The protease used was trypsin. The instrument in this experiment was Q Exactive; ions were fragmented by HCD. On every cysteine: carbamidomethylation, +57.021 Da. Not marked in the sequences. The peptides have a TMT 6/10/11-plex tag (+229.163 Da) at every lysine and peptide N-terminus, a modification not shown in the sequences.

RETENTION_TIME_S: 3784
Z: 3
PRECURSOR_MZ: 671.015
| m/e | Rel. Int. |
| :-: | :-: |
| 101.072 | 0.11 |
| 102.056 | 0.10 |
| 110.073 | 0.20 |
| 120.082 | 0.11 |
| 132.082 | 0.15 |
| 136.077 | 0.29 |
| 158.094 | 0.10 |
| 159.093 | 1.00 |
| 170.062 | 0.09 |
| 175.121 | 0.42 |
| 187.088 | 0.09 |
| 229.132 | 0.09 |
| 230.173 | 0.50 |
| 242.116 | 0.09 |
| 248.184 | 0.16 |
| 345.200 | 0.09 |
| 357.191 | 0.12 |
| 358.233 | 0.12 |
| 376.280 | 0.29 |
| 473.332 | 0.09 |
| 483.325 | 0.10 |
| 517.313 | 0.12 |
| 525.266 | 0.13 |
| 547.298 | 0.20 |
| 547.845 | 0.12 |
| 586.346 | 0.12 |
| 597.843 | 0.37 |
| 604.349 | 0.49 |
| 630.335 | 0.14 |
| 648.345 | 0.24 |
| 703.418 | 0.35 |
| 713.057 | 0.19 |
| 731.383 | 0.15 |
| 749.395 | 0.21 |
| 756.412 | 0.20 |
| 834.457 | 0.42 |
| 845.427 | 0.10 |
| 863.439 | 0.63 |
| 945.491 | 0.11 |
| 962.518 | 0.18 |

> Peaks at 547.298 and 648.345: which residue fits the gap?
Subtraction gives 101.047, which matches the residue mass of threonine (T) (101.048).

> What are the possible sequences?
DTTTTNWQMVSATVAR
Match confidence: 99%

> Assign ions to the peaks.
ion	m/z
Imm-W	159.093
b6	863.439
cleaved tag	230.173
y6	604.349
y1	175.121
y8	834.457
y7	703.418
b4	648.345
b5	749.395
b3	547.298
y9	962.518
b5-H2O	731.383
b4-H2O	630.335
y5	517.313
y9-NH3	945.491
Imm-Q	101.072
b6-H2O	845.427
y1-NH3	158.094
b1	345.200
y2-NH3	229.132

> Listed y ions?
y1, y5, y6, y7, y8 and y9.

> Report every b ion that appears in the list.
b1, b3, b4, b5 and b6.